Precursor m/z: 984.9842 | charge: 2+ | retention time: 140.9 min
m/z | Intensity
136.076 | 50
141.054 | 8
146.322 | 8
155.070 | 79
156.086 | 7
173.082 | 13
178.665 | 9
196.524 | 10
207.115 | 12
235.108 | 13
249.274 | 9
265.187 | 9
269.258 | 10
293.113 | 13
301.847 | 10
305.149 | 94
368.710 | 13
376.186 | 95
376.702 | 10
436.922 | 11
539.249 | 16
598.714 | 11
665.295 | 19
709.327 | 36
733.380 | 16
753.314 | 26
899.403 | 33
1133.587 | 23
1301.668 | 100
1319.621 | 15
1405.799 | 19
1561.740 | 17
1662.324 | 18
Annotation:
733.380  y_6
1133.587  y_10
1301.668  y_12
305.149  b_2
376.186  b_3
539.249  b_4
235.108  YA internal
293.113  YE internal
136.076  Y immonium
Top candidate: (fo)-LYAYEPADTALLLDNMK
Assignment confidence: 0.40

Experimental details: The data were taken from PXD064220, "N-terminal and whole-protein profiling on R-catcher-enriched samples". The sample originates from Homo sapiens. Recorded for this sample: material: cell line lysate, R-catcher-enriched proteins; treatment: R-catcher pull-down (N-terminal arginylation binder); extract: whole-protein tryptic digest, high-pH RPLC fractionated; fraction: high-pH fraction 09. Proteolysis was carried out with trypsin. Precursors were fragmented using HCD; instrument: Q Exactive.